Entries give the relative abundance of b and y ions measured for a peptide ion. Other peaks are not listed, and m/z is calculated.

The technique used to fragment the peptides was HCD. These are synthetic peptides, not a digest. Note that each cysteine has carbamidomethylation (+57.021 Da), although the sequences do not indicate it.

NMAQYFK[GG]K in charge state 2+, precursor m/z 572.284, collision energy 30
147.11 44 y1
246.09 63 b2
317.13 20 b3
389.25 29 y2
515.26 6 y7(2+)
536.32 23 y3
699.38 47 y4
827.44 33 y5
898.48 100 y6
1029.52 6 y7

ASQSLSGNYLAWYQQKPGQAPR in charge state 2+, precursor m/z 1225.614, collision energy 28
272.17 15 y2
343.21 15 y3
625.34 100 y6
753.44 23 y7
881.50 15 y8
908.41 15 b9
982.49 8 y17(2+)
1009.55 15 y9
1082.55 15 y19(2+)
1092.53 15 b11
1172.62 38 y10
1278.61 8 b12
1358.70 31 y11
1429.73 31 y12

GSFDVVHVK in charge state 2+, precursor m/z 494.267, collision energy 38
145.06 28 b2
147.11 23 y1
246.18 33 y2
291.19 2 y5(2+)
292.13 2 b3
348.71 2 y6(2+)
383.24 100 y3
407.16 11 b4
421.21 1 b8(2+)
422.24 5 y7(2+)
482.31 51 y4
506.22 3 b5
581.38 48 y5
696.40 88 y6
742.35 2 b7
843.47 13 y7

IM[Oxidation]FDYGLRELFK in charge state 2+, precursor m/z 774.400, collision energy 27
147.11 40 y1
261.13 80 b2
294.18 60 y2
523.22 40 b4
571.27 20 b9(2+)
644.34 40 y10(2+)
717.86 80 y11(2+)
862.51 40 y7
1025.58 80 y8
1140.60 40 y9
1254.62 40 b10
1287.67 100 y10
1401.69 20 b11

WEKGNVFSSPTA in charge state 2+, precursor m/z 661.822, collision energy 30
191.10 12 y2
288.16 100 y3
316.13 6 b2
375.19 16 y4
431.22 2 b7(2+)
462.22 2 y5
474.73 2 b8(2+)
501.25 2 b4
609.29 4 y6
615.29 4 b5
617.30 2 b11(2+)
714.36 14 b6
861.43 10 b7
948.46 7 b8
1007.52 5 y10
1035.49 22 b9
1136.56 2 y11

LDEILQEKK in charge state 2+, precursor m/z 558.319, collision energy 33
147.11 39 y1
229.12 100 b2
275.21 49 y2
323.20 2 y5(2+)
358.16 87 b3
379.74 3 y6(2+)
404.25 26 y3
444.26 2 y7(2+)
471.24 16 b4
501.78 5 y8(2+)
532.31 23 y4

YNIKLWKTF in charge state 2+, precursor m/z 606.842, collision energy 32
166.09 61 y1
267.13 50 y2
278.11 100 b2
391.20 14 b3
395.23 15 y3
411.75 4 y6(2+)
468.29 5 y7(2+)
473.78 3 b7(2+)
519.29 7 b4
524.30 23 b8(2+)
525.31 6 y8(2+)
581.31 11 y4
632.38 27 b5
694.39 10 y5
818.46 15 b6
822.49 23 y6
935.57 10 y7

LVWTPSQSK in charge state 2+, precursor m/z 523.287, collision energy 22
213.16 62 b2
234.14 2 y2
399.24 9 b3
417.21 54 y7(2+)
449.24 1 y4
466.75 5 y8(2+)
500.29 11 b4
546.29 48 y5
647.34 26 y6
833.42 100 y7
932.48 3 y8

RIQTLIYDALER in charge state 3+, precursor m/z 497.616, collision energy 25
175.12 5 y1
250.15 5 b4(2+)
270.19 1 b2
302.16 1 y5(2+)
304.16 8 y2
306.70 12 b5(2+)
363.24 4 b6(2+)
383.69 18 y6(2+)
398.25 6 b3
417.25 17 y3
440.23 5 y7(2+)
444.77 1 b7(2+)
488.28 40 y4
499.30 45 b4
603.31 68 y5
612.38 100 b5
725.47 66 b6
766.37 91 y6
879.46 24 y7
888.53 2 b7
1003.56 2 b8
1074.59 1 b9

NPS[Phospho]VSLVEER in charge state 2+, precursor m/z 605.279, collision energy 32
175.12 20 y1
212.10 11 b2
304.16 29 y2
379.10 7 b3
433.20 25 y3
532.27 43 y4
548.26 37 y9(2+)
645.36 32 y5
732.39 100 y6
831.46 64 y7
998.46 9 y8

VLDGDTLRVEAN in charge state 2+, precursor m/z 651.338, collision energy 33
133.06 37 y1
204.10 20 y2
213.16 63 b2
328.19 13 b3
333.14 2 y3
385.21 2 b4
432.21 2 y4
435.74 1 b8(2+)
500.24 3 b5
588.31 11 y5
601.80 2 y11(2+)
701.39 9 y6
802.44 21 y7
870.47 6 b8
917.47 7 y8
969.54 3 b9
974.49 35 y9
1089.52 100 y10
1098.58 11 b10
1169.62 5 b11
1202.60 12 y11